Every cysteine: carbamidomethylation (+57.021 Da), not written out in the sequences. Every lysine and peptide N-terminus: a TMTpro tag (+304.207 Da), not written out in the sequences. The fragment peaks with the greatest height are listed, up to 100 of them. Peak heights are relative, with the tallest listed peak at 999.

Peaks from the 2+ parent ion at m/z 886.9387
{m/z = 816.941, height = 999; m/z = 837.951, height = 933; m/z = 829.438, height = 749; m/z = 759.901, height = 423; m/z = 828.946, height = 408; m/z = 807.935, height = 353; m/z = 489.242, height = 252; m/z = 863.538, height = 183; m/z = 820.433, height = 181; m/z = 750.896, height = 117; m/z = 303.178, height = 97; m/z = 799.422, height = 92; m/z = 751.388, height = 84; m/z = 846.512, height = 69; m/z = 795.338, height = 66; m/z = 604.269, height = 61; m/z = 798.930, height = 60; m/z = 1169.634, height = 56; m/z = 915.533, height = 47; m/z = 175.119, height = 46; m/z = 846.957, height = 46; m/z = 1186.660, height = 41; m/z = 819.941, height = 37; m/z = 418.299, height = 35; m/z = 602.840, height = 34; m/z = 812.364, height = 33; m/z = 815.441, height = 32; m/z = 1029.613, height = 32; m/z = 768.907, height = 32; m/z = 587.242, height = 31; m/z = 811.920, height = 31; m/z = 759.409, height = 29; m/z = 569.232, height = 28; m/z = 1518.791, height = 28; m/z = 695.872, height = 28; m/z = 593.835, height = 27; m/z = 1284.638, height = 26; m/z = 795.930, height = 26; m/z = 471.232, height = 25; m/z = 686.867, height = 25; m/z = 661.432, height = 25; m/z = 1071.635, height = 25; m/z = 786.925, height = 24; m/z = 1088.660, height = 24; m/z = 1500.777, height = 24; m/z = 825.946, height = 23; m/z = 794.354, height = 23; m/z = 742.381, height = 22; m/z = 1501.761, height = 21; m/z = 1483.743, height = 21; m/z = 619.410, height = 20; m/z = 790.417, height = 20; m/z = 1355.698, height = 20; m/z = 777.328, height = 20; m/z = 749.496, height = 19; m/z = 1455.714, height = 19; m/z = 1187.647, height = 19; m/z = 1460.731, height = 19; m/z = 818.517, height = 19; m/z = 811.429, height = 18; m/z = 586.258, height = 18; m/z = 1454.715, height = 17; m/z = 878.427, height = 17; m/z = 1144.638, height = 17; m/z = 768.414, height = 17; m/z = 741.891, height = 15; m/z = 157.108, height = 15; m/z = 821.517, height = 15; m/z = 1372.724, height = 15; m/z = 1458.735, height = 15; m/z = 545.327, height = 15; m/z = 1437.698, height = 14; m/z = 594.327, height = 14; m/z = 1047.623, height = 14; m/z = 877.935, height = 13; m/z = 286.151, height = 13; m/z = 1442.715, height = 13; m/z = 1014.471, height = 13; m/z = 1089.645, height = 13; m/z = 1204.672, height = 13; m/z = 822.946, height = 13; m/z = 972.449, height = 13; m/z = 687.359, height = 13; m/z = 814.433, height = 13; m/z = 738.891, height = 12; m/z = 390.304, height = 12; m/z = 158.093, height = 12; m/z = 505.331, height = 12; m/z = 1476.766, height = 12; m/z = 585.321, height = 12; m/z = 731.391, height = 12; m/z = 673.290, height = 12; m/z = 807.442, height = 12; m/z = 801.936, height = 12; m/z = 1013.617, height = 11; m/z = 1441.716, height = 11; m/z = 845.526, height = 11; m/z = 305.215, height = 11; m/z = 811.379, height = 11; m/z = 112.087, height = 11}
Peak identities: 175.119 y_1+ +R; 303.178 y_3+ +AG; 489.242 y_5+ +GE; 604.269 y_6+ +D; 418.299 b_1+ +L; 505.331 b_2+ +S; 661.432 b_3+ +R; 846.512 b_5+ +AN; 1284.638 b_8+ +S(+79.97)RD; 157.108 y_1-H2O+; 158.093 y_1-NH3+; 286.151 y_3-NH3+; 471.232 y_5-H2O+; 586.258 y_6-H2O+; 587.242 y_6-NH3+; 1014.471 y_10-H3PO4+; 915.533 b_6-H3PO4+; 1071.635 b_7-H3PO4+; 1186.660 b_8-H3PO4+; 593.835 b_8-H3PO4++; 1372.724 b_10-H3PO4+; 686.867 b_10-H3PO4++; 1500.777 b_12-H3PO4+; 750.896 b_12-H3PO4++; 390.304 a_1+; 818.517 a_5+; 837.951 p-H3PO4++; 877.935 p-H2O++; 878.427 p-NH3++; 112.087 imm(R-NH3); 305.215 tag ion
Candidate: LSRANS(+79.97)RDGEAGR
Assignment confidence: 99%
Modifications: phosphorylation on S6 | Calculated monoisotopic mass: 1771.8651 Da | Precursor mass error: -1.3 ppm | Matched intensity: 30% | Bonds covered: 8 of 12 | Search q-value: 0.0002 | Protein: Rho guanine nucleotide exchange factor 2 (Arhgef2, Q60875) | Residues: 776-788 | Precursor neutral mass: 1771.863 Da

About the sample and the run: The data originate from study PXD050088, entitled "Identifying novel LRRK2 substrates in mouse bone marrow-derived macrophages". The sample was prepared from Mus musculus. Experimental condition: material: bone marrow-derived macrophages. The peptides result from digestion with trypsin. MS2 spectra: HCD, acquired on Orbitrap Eclipse.